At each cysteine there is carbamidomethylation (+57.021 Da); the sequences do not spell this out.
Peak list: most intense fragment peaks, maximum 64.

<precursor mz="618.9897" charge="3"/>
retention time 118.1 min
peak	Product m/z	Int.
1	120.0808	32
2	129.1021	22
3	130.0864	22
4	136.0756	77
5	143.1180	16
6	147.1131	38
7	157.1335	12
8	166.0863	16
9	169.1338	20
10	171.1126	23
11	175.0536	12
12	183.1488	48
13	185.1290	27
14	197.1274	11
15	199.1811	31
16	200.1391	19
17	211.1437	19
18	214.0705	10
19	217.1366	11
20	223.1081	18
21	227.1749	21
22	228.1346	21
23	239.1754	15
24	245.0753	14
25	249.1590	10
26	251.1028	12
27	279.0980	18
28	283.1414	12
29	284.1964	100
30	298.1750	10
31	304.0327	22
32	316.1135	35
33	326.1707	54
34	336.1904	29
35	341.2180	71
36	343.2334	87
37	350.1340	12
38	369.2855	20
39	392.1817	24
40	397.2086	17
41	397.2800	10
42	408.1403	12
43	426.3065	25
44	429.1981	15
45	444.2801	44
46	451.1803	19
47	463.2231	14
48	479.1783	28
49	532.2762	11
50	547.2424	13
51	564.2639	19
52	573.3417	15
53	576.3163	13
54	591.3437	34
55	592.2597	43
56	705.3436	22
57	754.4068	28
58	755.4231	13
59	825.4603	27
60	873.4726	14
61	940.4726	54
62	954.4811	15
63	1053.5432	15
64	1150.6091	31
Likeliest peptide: IAEDYIPLDAYFTPVK (prob. 99%)
Modified residues: none
Calculated monoisotopic mass: 1853.9451 Da
Precursor mass error: +1.2 ppm
Intensity explained: 53%
Cleavages seen: 12 of 15
Protein: DNA-directed RNA polymerase subunit alpha (rpoA, A0AAI8QGM9)
Position in protein: 162-177
Residues whose order the peaks leave open: I1-A2, E3-D4, P14-V15
Assigned peaks:
immonium F: 120.0808
y1-H2O: 129.1021
y1-NH3: 130.0864
immonium Y: 136.0756
y1: 147.1131
a2: 157.1335
b2: 185.1290
internal TPV: 298.1750
internal AED: 316.1135
internal PLD: 326.1707
y3: 343.2334
internal DAY: 350.1340
internal DYI: 392.1817
internal PLDA: 397.2086
internal EDY: 408.1403
b4: 429.1981
y4: 444.2801
internal AEDY: 479.1783
a5: 564.2639
y5-H2O: 573.3417
y5: 591.3437
b5: 592.2597
b6: 705.3436
y6: 754.4068
y7: 825.4603
y8: 940.4726
y9: 1053.5432
y10: 1150.6091

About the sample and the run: The sample analysed here came from Helicobacter cinaedi CCUG 18818 = ATCC BAA-847. Conditions of this sample: strain: ATCC BAA-847. For digestion, trypsin was used. The experiment used Q Exactive HF as its mass spectrometer.